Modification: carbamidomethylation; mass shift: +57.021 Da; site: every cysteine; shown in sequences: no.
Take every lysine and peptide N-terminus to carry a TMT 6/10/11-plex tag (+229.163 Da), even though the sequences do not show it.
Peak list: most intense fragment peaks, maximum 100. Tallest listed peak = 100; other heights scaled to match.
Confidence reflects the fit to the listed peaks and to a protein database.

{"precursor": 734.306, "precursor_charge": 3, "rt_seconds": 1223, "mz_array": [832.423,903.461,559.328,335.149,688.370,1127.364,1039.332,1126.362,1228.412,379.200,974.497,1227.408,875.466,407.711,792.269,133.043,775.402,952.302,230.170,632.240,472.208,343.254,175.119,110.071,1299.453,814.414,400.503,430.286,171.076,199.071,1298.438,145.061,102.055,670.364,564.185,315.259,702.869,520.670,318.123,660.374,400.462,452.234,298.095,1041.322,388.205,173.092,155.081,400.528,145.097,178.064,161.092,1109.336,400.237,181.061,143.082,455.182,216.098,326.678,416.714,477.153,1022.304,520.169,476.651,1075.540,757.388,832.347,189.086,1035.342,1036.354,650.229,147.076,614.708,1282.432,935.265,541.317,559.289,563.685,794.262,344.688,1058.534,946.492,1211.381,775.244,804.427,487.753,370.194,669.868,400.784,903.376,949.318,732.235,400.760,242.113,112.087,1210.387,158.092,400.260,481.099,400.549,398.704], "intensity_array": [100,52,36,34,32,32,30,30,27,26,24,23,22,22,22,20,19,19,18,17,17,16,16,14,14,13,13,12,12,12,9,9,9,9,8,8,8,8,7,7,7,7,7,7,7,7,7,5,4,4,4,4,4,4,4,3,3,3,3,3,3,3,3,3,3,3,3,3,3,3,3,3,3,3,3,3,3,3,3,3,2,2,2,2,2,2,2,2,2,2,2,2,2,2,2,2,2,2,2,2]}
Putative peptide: LSEESGAATSSCCCHCR [0.99]
Mods: only the fixed ones
Elemental formula: C80[13C]4H138N27[15N]O33S4
Monoisotopic mass: 2199.8968 Da
Cleavages seen: 16 of 16
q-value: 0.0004
Protein: Selenoprotein P (Selenop, P25236)
Residues: 294-310
Fragment ions:
175.119,y1
335.149,y2
472.208,y3
632.240,y4
792.269,y5
952.302,y6
476.651,y6^2
1039.332,y7
520.169,y7^2
1126.362,y8
563.685,y8^2
1227.408,y9
1298.438,y10
343.254,b1
430.286,b2
559.328,b3
688.370,b4
775.402,b5
832.423,b6
903.461,b7
974.497,b8
1075.540,b9
158.092,y1-NH3
318.123,y2-NH3
455.182,y3-NH3
775.244,y5-NH3
935.265,y6-NH3
1022.304,y7-NH3
1109.336,y8-NH3
1210.387,y9-NH3
541.317,b3-H2O
670.364,b4-H2O
757.388,b5-H2O
814.414,b6-H2O
315.259,a1
660.374,a4
804.427,a6
875.466,a7
143.082,int. AA
145.061,int. SG
145.097,int. AT-CO
155.081,int. AT-H2O
161.092,int. TS-CO
171.076,int. TS-H2O
173.092,int. AT
189.086,int. TS
216.098,int. SGA
298.095,int. CH
481.099,int. CCC
102.055,imm(E)
110.071,imm(H)
112.087,imm(R-NH3)
133.043,imm(C(cam))
230.170,tag ion
477.153,y6^2 iso1
1127.364,y8 iso1
1211.381,y9-NH3 iso1
1228.412,y9 iso1

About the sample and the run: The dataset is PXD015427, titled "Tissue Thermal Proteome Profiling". Species of origin: Rattus norvegicus. enzyme=trypsin. The peptide ions were fragmented by HCD; the mass spectrometer was Q Exactive.